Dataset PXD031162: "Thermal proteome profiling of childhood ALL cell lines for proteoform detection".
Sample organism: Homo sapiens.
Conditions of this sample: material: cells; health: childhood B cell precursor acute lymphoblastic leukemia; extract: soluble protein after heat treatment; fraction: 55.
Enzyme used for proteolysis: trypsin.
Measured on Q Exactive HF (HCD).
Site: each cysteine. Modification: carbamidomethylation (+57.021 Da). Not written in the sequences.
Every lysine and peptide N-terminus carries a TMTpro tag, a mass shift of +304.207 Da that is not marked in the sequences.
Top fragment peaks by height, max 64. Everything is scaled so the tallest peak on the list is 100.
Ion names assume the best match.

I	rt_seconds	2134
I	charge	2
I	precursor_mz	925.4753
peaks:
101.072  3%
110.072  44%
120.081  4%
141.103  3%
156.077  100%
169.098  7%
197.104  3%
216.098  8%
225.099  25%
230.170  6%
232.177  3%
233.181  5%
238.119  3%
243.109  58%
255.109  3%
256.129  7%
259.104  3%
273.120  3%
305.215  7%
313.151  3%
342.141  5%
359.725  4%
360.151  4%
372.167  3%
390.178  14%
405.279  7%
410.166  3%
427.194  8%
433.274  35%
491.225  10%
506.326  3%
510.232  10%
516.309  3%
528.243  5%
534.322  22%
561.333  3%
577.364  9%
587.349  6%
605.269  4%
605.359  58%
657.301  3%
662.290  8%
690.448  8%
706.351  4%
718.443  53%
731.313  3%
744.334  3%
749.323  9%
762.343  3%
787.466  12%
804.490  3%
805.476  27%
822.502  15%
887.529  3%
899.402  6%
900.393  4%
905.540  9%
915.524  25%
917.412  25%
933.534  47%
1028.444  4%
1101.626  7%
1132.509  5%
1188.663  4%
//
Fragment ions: 156.077 = y1+ +H | 243.109 = y2+ +S | 390.178 = y3+ +F | 491.225 = y4+ +T | 605.269 = y5+ +N | 662.290 = y6+ +G | 749.323 = y7+ +S | 917.412 = y9+ +PA | 1132.509 = y11+ +SQ | 433.274 = b1+ +Q | 534.322 = b2+ +T | 605.359 = b3+ +A | 718.443 = b4+ +I | 805.476 = b5+ +S | 933.534 = b6+ +Q | 1101.626 = b8+ +PA | 1188.663 = b9+ +S | 225.099 = y2-H2O+ | 372.167 = y3-H2O+ | 731.313 = y7-H2O+ | 899.402 = y9-H2O+ | 900.393 = y9-NH3+ | 1028.444 = y10-NH3+ | 516.309 = b2-H2O+ | 587.349 = b3-H2O+ | 787.466 = b5-H2O+ | 915.524 = b6-H2O+ | 405.279 = a1+ | 506.326 = a2+ | 577.364 = a3+ | 690.448 = a4+ | 905.540 = a6+ | 141.103 = int(PA-CO) | 169.098 = int(PA) | 216.098 = int(SQ) | 238.119 = int(PAS-H2O) | 255.109 = int(GNT-H2O) | 256.129 = int(PAS) | 259.104 = int(SGN) | 273.120 = int(GNT) | 313.151 = int(SQP) | 360.151 = int(SGNT) | 427.194 = int(PASGN) | 528.243 = int(PASGNT) | 101.072 = Q immonium | 110.072 = H immonium | 120.081 = F immonium | 305.215 = whole tag
Sequence: QTAISQPASGNTFSH
P(correct): 0.99
Competing matches: none in contention
PTMs: only the fixed ones; Elemental formula: C73[13C]7H125N21[15N]2O27; Theoretical neutral mass: 1848.9291 Da; Protein match: Ubiquitin-associated protein 2-like (UBAP2L, Q14157); Position in protein: 321-335; Order taken from the database: P7-A8